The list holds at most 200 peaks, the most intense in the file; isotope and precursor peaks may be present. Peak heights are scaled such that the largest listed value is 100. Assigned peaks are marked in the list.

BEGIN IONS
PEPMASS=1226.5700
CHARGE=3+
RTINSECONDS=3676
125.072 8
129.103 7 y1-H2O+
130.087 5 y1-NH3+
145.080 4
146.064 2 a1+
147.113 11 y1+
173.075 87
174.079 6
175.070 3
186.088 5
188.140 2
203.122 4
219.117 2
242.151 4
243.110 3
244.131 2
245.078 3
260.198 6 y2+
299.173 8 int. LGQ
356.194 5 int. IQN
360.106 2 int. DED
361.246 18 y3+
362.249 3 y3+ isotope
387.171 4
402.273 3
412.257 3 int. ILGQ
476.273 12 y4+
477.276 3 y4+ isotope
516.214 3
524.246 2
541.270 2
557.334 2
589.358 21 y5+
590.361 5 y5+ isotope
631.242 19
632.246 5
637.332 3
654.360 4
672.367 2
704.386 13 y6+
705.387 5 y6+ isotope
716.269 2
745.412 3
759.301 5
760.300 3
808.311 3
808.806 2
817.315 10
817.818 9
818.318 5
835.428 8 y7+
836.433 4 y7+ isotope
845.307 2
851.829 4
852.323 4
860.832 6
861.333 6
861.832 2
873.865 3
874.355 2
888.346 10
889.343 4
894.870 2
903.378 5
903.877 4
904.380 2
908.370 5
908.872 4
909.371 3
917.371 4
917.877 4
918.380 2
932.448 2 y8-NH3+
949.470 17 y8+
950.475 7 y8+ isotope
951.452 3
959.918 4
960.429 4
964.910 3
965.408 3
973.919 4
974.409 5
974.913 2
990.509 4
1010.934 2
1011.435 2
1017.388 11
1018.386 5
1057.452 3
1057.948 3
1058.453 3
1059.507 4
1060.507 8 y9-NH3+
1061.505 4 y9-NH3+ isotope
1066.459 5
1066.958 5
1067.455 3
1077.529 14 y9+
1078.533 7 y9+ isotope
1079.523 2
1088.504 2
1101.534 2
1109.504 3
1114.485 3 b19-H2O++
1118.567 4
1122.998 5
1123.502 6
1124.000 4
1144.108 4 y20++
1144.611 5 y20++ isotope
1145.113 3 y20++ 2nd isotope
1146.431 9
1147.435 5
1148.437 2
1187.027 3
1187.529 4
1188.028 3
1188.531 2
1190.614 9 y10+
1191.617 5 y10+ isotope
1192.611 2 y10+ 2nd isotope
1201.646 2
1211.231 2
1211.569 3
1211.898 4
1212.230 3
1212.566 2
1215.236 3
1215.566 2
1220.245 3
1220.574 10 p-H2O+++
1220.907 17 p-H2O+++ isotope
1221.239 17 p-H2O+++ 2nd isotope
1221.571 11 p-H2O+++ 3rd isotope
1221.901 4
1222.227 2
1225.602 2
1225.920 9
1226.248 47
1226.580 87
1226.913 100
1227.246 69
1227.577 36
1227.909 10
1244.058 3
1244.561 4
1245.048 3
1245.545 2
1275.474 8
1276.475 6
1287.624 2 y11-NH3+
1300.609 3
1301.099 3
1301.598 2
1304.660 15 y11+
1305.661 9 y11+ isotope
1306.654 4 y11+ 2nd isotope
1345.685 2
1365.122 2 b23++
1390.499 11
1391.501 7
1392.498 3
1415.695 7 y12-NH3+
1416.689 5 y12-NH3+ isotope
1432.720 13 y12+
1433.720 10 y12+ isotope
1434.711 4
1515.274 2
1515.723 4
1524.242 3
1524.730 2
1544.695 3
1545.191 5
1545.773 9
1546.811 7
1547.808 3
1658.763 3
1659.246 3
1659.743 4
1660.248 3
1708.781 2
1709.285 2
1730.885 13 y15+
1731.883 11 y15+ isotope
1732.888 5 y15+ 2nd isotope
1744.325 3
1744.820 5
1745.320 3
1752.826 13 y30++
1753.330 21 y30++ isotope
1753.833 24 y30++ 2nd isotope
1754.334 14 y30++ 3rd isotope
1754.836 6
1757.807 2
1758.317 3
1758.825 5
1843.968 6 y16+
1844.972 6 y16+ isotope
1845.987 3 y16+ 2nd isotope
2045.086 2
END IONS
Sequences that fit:
1) [Acetyl]-MVDEDQEEEEDKDSILGQIQNLQNMDLDTIK (confidence 0.99)
PTMs: acetylation on the N-terminus; Elemental formula: C151H245N39O63S2; Monoisotopic mass: 3676.6608 Da; Error: +7.4 ppm; Bonds covered: 16 of 30; Organism: Homo sapiens; Observed mass: 3676.688 Da

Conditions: The sample was sourced from Homo sapiens. Protein digestion was performed with trypsin. Method used for fragmentation: HCD.